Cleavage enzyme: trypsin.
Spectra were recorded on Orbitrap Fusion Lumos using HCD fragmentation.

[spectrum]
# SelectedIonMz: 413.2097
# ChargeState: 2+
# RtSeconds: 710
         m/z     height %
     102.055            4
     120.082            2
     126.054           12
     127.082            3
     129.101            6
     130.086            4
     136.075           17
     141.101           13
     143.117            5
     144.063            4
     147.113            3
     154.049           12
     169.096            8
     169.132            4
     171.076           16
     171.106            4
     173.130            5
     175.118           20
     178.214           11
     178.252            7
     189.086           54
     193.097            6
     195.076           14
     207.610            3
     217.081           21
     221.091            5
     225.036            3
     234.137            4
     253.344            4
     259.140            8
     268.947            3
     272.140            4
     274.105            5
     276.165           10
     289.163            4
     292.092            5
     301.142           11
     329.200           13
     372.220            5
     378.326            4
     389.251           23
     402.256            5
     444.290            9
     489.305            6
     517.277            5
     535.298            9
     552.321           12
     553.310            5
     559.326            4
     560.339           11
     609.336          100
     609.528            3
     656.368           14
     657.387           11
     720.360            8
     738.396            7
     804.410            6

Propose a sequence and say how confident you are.
SEGYLTR
Chance of being right: 95%

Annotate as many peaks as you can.
y5 at 609.336; a2 at 189.086; y3 at 389.251; b2 at 217.081; y1 at 175.118; imm. Y at 136.075; y4 at 552.321; y2 at 276.165; y4-NH3 at 535.298; y2-NH3 at 259.140; y6-H2O at 720.360; int GY-CO at 193.097; y3-NH3 at 372.220; int GY at 221.091; b3 at 274.105; imm. E at 102.055

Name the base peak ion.
m/z 609.336 is assigned as y5, that is, the last 5 residues (GYLTR), charge 1+.

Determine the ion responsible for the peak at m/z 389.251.
What appears at m/z 389.251 is y3, namely the last 3 residues (LTR), charge 1+.

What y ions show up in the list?
y1, y2, y3, y4 and y5.